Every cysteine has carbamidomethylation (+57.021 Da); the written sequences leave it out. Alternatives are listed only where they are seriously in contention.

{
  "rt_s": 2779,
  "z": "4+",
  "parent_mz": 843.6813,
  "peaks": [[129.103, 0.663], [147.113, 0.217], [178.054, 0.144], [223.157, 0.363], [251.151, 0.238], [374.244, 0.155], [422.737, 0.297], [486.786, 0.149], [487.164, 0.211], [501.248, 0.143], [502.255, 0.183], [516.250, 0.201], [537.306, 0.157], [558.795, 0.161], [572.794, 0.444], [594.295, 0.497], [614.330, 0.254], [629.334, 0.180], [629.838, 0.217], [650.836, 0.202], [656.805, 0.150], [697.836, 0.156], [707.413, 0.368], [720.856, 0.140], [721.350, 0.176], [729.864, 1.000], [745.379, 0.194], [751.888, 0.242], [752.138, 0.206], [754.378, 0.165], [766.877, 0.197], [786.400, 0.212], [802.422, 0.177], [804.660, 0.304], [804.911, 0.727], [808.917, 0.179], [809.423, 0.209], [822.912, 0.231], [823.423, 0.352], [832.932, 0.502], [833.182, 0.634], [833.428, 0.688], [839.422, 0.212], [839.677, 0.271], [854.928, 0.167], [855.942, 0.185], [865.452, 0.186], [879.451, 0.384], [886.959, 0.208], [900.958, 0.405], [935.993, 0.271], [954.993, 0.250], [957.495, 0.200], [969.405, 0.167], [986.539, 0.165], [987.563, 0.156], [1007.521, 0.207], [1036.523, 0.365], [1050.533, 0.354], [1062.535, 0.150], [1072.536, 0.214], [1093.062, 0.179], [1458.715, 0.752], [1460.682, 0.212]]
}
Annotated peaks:
147.11: y1 +K
374.24: y3 +NL
537.31: y4 +Y
707.41: y6 +GL
422.74: y7^2 +H
486.79: y8^2 +K
1458.72: y12
729.86: y12^2
786.40: y13^2 +I
854.93: y14^2 +H
954.99: y16^2 +SL
1036.52: y17^2 +Y
1093.06: y18^2 +L
1072.54: y27^3
804.66: y27^4
1050.53: b9
594.30: b10^2 +H
650.84: b11^2 +L
900.96: b15^2
957.50: b16^2 +I
720.86: y12-18^2
721.35: y12-17^2
766.88: b13-18^2
823.42: b14-18^2
129.10: a1
839.42: precursor-17^4
223.16: internal HL-28
251.15: internal HL
487.16: internal PNCD
501.25: internal HLYS
804.91: y27^4 M+1
839.68: precursor-17^4 M+1
Call: (carb)-LPDERGPLEHLYSLHIPNCDKHGLYNLK (tentative, 55%)
Observed mass: 3370.696 Da

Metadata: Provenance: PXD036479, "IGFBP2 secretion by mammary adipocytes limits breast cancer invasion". The biological source of the sample is Homo sapiens. Recorded for this sample: material: conditioned medium; extract: GFP-trap immunoprecipitation after DTBP cross-linking. The sample was digested using trypsin. Instrument: Q Exactive HF, HCD.